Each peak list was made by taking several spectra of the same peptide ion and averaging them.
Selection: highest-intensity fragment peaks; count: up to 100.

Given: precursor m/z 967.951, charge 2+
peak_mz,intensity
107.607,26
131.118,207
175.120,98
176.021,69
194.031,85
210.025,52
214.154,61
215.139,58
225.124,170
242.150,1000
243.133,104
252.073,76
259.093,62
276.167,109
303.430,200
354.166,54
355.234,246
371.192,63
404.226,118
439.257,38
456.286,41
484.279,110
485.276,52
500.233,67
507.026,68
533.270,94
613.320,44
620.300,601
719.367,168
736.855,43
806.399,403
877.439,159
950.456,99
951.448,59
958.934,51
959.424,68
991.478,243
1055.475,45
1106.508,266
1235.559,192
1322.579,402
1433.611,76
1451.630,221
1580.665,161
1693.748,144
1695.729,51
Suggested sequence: IQLEESEDNASVSEQTR
How sure: confident
Molecular formula: C77H127N23O35
Intensity explained: 83%
Bond coverage: 15 of 16
Order not shown by the fragments: I1-Q2
Assignments:
  175.120 y1
  276.167 y2
  404.226 y3
  533.270 y4
  620.300 y5
  719.367 y6
  806.399 y7
  877.439 y8
  991.478 y9
  1106.508 y10
  1235.559 y11
  1322.579 y12
  1451.630 y13
  1580.665 y14
  1693.748 y15
  242.150 b2
  355.234 b3
  484.279 b4
  613.320 b5
  1433.611 y13-18
  225.124 b2-17
  214.154 a2
  456.286 a4
  958.934 precursor-18^2+
  215.139 int. LE-28
  243.133 int. LE
  259.093 int. EE
  371.192 int. QLE
  500.233 int. QLEE
  485.276 b4 13C
  959.424 precursor-18^2+ 13C

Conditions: Biological source: Escherichia coli. Ions fragmented via HCD.